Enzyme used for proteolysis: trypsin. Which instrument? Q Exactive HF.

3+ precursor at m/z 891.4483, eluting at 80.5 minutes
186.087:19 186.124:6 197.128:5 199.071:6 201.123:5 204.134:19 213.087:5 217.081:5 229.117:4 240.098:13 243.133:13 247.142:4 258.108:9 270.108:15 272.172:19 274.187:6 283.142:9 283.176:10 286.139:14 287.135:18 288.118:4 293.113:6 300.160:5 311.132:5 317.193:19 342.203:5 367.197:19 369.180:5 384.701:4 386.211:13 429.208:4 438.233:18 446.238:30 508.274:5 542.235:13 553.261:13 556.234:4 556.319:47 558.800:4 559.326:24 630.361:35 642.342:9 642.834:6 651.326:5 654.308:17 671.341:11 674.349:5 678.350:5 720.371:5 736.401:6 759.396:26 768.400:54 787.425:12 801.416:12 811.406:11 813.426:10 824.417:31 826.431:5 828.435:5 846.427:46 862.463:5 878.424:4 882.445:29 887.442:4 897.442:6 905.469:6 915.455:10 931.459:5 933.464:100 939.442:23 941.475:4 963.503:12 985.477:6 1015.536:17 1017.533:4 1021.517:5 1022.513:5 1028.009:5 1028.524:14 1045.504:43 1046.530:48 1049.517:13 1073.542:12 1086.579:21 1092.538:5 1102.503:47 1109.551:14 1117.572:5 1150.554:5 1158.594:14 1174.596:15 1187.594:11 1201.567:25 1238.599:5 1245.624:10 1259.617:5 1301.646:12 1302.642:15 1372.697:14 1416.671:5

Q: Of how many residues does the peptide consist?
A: Length: 25 residues.

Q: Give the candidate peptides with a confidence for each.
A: {"GQTPYGKVELLDAVVYDGLTDAYGK": "90%"}

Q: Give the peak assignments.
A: 186.087 = b2; 186.124 = y2-H2O; 204.134 = y2; 270.108 = b3-NH3; 286.139 = internal DAV; 287.135 = b3; 288.118 = internal TDA; 342.203 = internal VEL; 367.197 = y3; 438.233 = y4; 446.238 = internal PYGK; 553.261 = y5; 642.342 = b12-H2O 2+; 642.834 = b12-NH3 2+; 654.308 = y6; 674.349 = internal PYGKVE; 678.350 = b13-NH3 2+; 813.426 = b8-H2O; 824.417 = y8; 939.442 = y9; 1102.503 = y10; 1109.551 = b21-NH3 2+; 1201.567 = y11; 1372.697 = b13

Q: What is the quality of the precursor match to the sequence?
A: By calculation the m/z is 891.4533, which means an error of -5.6 ppm.